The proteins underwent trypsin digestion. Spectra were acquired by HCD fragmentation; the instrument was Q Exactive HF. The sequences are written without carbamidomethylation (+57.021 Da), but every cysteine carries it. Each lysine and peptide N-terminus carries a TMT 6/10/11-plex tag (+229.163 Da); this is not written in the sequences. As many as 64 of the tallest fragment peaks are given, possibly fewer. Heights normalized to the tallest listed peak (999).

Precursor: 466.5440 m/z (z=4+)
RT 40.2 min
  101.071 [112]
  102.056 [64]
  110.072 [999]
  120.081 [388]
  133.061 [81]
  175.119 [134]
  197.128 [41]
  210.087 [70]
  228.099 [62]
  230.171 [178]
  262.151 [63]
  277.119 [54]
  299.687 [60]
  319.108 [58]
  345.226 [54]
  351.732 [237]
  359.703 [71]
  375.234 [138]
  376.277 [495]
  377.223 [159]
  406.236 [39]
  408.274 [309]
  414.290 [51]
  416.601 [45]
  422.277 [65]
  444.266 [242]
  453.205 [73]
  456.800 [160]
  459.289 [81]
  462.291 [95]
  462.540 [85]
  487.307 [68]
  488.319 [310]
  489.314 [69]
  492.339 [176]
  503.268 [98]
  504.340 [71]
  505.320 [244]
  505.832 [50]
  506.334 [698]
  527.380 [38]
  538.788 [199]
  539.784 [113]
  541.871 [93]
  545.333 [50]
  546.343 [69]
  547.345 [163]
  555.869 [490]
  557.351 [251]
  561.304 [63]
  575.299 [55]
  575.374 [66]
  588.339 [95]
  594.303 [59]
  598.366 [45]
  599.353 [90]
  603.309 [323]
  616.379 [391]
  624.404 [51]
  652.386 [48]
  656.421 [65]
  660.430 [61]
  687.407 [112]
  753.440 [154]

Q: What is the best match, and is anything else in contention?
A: {"KDIPVVHQLLSR": "99%"}

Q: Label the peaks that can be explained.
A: imm(H) (110.072), b5++ (506.334), b6++ (555.869), y5 (616.379), y4 (488.319), b3++ (408.274), b2++ (351.732), whole tag (230.171), b4++ (456.800), y6++ (377.223), y6 (753.440), y3 (375.234), y1 (175.119), imm(Q) (101.071), precursor-NH3++++ (462.291), y5-NH3 (599.353), precursor-NH3++++ isotope (462.540), b8+++ (459.289), y2 (262.151), y5-H2O++ (299.687), b7++ (624.404), y5-H2O (598.366), b7+++ (416.601), internal PV (197.128)

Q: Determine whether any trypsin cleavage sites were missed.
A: 1, located after K1.

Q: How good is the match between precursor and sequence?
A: With a calculated m/z of 466.5450, the error comes to -2.1 ppm.

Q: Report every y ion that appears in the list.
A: y1, y2, y3, y4, y5 and y6.

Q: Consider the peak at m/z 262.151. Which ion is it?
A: The ion observed at m/z 262.151 is y2. It represents the last 2 residues (SR), charge 1+.